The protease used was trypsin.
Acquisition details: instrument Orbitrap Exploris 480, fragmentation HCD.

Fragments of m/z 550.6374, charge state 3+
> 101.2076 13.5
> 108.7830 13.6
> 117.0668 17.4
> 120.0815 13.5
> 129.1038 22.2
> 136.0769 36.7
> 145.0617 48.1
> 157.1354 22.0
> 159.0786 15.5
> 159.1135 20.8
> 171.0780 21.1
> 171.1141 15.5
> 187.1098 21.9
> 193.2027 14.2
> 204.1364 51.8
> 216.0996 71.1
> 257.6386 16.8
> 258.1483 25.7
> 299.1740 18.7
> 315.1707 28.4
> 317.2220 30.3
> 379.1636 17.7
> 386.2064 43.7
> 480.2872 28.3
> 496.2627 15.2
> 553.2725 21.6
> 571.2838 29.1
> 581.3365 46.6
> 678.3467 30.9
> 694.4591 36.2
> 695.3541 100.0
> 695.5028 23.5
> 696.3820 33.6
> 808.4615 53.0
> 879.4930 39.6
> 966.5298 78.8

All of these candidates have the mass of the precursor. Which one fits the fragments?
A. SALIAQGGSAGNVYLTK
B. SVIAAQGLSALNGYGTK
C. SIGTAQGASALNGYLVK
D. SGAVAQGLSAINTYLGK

Answer: D

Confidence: confident, 99%
Peak assignments:
966.5298 y9
216.0996 b3
808.4615 y7
204.1364 y2
145.0617 b2
581.3365 y5
386.2064 b5
879.4930 y8
136.0769 immonium Y
678.3467 y6-17
317.2220 y3
571.2838 b7
315.1707 b4
480.2872 y4
258.1483 int GLS
129.1038 y1-18
187.1098 y2-17
553.2725 b7-18
159.1135 y3(2+)
299.1740 int VAQ
379.1636 int NTY
117.0668 a2
159.0786 int SA
171.1141 int AV
496.2627 b6-18